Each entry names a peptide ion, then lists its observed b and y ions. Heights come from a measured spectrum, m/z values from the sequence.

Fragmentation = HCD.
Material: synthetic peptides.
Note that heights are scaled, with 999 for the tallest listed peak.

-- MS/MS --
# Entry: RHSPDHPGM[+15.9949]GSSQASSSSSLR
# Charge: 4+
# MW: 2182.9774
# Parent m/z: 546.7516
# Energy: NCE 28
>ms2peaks
175.119;83 y1
375.235;114 y3
392.505;174 b11+++
462.267;410 y4
464.202;266 b13+++
487.881;323 b14+++
516.892;245 b15+++
549.299;520 y5
588.254;182 b11++
631.770;277 b12++
636.331;773 y6
695.799;999 b13++
723.363;626 y7
730.338;121 b6
731.318;630 b14++
794.400;267 y8

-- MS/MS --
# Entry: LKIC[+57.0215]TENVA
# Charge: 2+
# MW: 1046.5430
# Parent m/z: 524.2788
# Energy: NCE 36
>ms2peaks
189.123;269 y2
242.186;425 b2
303.166;20 y3
308.678;12 b5++
355.270;261 b3
373.199;44 b6++
430.221;224 b7++
479.755;17 b8++
515.301;185 b4
616.349;131 b5
745.391;348 b6
806.371;11 y7
859.434;999 b7
934.466;15 y8
958.503;34 b8

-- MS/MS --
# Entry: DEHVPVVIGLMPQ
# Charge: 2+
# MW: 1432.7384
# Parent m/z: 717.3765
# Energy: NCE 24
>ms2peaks
147.076;33 y1
244.129;999 y2
375.170;98 y3
382.136;10 b3
445.243;1 b8++
473.753;27 b9++
481.204;59 b4
488.254;2 y4
530.295;53 b10++
545.275;18 y5
595.816;14 b11++
644.342;12 b12++
658.359;16 y6
659.863;1 y12++
677.325;17 b6
757.428;5 y7
776.394;30 b7
889.478;60 b8
946.499;32 b9
953.549;7 y9
1059.583;105 b10
1190.624;357 b11

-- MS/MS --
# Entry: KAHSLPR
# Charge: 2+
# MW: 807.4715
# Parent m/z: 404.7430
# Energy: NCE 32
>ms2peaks
175.119;160 y1
200.139;80 b2
272.172;113 y2
305.177;999 y5++
337.198;38 b3
340.696;156 y6++
385.256;122 y3
472.288;845 y4
537.314;15 b5
609.347;457 y5
680.384;524 y6

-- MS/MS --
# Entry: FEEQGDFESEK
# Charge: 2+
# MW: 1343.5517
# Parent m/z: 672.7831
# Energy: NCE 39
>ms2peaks
147.113;403 y1
276.155;161 y2
277.118;999 b2
363.187;722 y3
406.161;51 b3
492.230;274 y4
639.298;365 y5
754.325;87 y6
811.347;375 y7
939.405;76 y8
1068.448;80 y9

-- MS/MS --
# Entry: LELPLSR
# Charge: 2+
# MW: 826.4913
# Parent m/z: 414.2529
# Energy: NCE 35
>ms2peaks
175.119;113 y1
236.648;240 y4++
243.134;653 b2
262.151;55 y2
293.190;18 y5++
356.218;9 b3
375.235;77 y3
472.288;999 y4
585.372;605 y5
714.414;222 y6

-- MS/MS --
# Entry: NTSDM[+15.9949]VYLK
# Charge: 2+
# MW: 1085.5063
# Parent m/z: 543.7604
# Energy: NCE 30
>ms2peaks
147.113;367 y1
216.098;428 b2
260.197;273 y2
423.260;267 y3
436.215;21 y7++
486.739;74 y8++
522.329;83 y4
565.192;17 b5
669.364;134 y5
784.391;335 y6
871.423;999 y7
972.471;85 y8

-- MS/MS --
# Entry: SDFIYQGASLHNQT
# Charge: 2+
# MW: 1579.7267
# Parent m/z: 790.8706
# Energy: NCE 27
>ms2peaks
203.066;80 b2
248.124;12 y2
350.135;999 b3
362.167;32 y3
463.219;293 b4
478.233;12 y9++
499.226;215 y4
559.765;36 y10++
612.310;57 y5
616.307;14 y11++
626.282;97 b5
667.312;4 b12++
689.841;12 y12++
699.342;148 y6
731.341;10 b13++
754.341;30 b6
770.379;72 y7
811.362;29 b7
827.401;432 y8
882.399;16 b8
955.459;138 y9
969.431;8 b9
1082.515;3 b10
1118.522;462 y10
1219.574;11 b11
1231.607;61 y11
1333.617;10 b12
1378.675;6 y12

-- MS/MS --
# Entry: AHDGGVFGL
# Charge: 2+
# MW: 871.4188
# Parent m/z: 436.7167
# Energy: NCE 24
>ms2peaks
132.102;486 y1
189.123;999 y2
209.103;53 b2
269.124;18 b6++
324.130;33 b3
336.192;297 y3
342.659;51 b7++
371.169;53 b8++
438.173;97 b5
537.242;905 b6
684.310;928 b7
741.331;753 b8

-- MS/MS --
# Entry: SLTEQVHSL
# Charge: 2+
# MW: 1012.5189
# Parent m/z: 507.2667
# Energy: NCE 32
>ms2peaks
110.071;146 imm(H)
132.102;999 y1
201.123;402 b2
219.134;94 y2
302.171;58 b3
356.193;548 y3
398.203;113 b7++
407.209;69 y7++
455.261;126 y4
583.320;437 y5
712.362;203 y6
795.400;163 b7
813.410;650 y7
882.432;320 b8

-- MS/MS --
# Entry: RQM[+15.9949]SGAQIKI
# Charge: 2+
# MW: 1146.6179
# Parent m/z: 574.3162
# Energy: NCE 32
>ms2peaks
132.102;11 y1
260.197;669 y2
285.167;14 b2
288.632;66 b5++
315.203;9 y6++
324.150;180 b6++
373.281;74 y3
388.179;110 b7++
432.202;26 b3
444.721;32 b8++
501.340;12 y4
508.769;13 b9++
519.234;25 b4
576.256;126 b5
629.398;9 y6
647.293;313 b6
716.430;8 y7
775.352;999 b7
888.436;999 b8
1016.531;16 b9